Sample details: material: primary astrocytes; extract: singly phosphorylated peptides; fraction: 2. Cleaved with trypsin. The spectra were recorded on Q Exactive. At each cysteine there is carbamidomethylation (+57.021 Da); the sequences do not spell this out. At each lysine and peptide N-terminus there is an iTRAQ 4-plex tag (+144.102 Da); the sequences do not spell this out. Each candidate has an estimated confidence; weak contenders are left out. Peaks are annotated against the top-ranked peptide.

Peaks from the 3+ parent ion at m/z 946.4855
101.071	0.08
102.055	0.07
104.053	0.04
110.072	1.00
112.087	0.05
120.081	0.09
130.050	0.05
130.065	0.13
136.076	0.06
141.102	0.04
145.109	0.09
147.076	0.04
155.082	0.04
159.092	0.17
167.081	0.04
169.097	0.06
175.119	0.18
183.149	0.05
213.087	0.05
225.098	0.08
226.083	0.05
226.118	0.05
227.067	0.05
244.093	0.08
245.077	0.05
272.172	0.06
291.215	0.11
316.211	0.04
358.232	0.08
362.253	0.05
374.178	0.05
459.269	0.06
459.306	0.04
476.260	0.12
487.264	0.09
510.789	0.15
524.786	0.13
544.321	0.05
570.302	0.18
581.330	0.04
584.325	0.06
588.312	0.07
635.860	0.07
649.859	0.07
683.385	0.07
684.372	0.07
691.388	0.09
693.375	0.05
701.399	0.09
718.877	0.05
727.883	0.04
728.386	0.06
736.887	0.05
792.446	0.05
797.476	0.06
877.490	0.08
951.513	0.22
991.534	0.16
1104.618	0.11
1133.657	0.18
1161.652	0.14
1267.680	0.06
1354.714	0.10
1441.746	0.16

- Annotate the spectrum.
  y1	175.119
y4	544.321
y5	691.388
y7	877.490
y8	991.534
y9	1104.618
y10	1267.680
y11	1354.714
y12	1441.746
b2	358.232
b4	584.325
y8-H2O^2	487.264
b8-H3PO4	951.513
b8-H3PO4^2	476.260
b9-H3PO4^2	524.786
b10-H3PO4	1161.652
b10-H3PO4^2	581.330
b11-H3PO4^2	649.859
b12-H3PO4^2	693.375
b13-H3PO4^2	736.887
internal HS	225.098
Imm-Q	101.071
Imm-E	102.055
Imm-H	110.072
Imm-R-NH3	112.087
Imm-F	120.081
Imm-Y	136.076
intact tag	145.109

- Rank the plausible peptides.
  GRPEQLGS[+79.9663]PLHSSYLNSVFQLQR, probability 90%

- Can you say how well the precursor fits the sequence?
  The expected m/z is 946.4787, making the error +7.2 ppm.